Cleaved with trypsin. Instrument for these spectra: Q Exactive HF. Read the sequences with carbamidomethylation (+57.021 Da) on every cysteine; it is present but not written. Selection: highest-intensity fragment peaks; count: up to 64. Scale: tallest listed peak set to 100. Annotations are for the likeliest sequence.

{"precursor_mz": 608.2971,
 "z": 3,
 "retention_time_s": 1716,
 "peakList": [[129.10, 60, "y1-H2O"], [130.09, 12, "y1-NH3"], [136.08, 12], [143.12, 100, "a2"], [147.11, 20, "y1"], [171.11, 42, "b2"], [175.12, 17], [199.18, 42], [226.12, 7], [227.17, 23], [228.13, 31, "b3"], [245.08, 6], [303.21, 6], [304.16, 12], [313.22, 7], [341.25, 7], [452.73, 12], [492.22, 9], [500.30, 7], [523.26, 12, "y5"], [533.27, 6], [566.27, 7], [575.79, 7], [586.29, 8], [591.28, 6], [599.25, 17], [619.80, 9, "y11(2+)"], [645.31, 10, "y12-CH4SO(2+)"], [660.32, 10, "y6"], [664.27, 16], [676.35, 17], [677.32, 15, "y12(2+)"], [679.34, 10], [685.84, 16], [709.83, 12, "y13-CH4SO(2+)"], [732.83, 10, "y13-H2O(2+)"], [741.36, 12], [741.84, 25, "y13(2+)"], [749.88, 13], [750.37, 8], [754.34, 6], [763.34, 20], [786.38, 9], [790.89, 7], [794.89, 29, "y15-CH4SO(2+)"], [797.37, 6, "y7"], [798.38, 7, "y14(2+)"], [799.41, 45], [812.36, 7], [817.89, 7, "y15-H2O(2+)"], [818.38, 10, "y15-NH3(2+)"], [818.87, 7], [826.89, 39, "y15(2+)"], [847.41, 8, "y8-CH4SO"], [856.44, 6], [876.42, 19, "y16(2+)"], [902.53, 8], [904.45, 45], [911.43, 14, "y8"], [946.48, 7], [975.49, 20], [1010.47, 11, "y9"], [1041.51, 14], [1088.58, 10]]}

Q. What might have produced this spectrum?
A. AVGLEDEVVNHHGTAM(ox)K
Reliability: very high, 99%
Next best: n/a

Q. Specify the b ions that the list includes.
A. b2 and b3.

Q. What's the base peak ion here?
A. The peak at m/z 143.12 is a2: the first 2 residues (AV), charge 1+, minus CO.